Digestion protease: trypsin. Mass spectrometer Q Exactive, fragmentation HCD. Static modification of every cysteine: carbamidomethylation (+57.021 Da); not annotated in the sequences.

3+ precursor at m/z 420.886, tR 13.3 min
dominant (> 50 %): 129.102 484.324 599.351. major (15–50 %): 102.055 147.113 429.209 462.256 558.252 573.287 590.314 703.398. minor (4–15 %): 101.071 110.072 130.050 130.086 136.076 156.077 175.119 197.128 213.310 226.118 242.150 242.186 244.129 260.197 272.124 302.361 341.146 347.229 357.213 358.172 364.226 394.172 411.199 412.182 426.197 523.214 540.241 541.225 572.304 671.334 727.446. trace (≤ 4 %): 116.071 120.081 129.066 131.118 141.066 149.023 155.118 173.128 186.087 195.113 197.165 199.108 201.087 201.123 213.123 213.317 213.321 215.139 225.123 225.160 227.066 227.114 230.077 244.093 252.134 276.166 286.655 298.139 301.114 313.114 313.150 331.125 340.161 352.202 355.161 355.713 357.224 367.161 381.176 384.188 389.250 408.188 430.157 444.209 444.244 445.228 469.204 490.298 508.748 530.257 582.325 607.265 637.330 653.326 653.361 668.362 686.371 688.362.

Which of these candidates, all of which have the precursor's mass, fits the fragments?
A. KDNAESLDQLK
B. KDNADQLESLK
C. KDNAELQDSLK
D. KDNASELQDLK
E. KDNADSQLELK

Candidate C: KDNAELQDSLK. Matched fragment ions of the b and y series: 8 for A, 6 for B, 12 for C, 5 for D and 5 for E.

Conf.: confident, 99%
Ions assigned: 129.102 y(1)-H2O, 558.252 b(5), 462.256 y(4), 573.287 y(5)-NH3, 102.055 immonium E, 147.113 y(1), 590.314 y(5), 429.209 b(4), 703.398 y(6), 347.229 y(3), 101.071 immonium Q, 541.225 b(5)-NH3, 412.182 b(4)-NH3, 130.086 y(1)-NH3, 540.241 b(5)-H2O, 358.172 b(3), 242.186 y(2)-H2O, 244.129 b(2), 572.304 y(5)-H2O, 226.118 b(2)-H2O, 260.197 y(2), 671.334 b(6), 411.199 b(4)-H2O, 341.146 b(3)-NH3, 286.655 y(5)-H2O²⁺, 313.114 int QDS-H2O, 444.209 int LQDS, 530.257 a(5), 331.125 int QDS, 340.161 b(3)-H2O, 444.244 y(4)-H2O, 445.228 y(4)-NH3, 430.157 int DNAE, 301.114 int DNA, 686.371 y(6)-NH3, 653.326 b(6)-H2O, 352.202 y(6)²⁺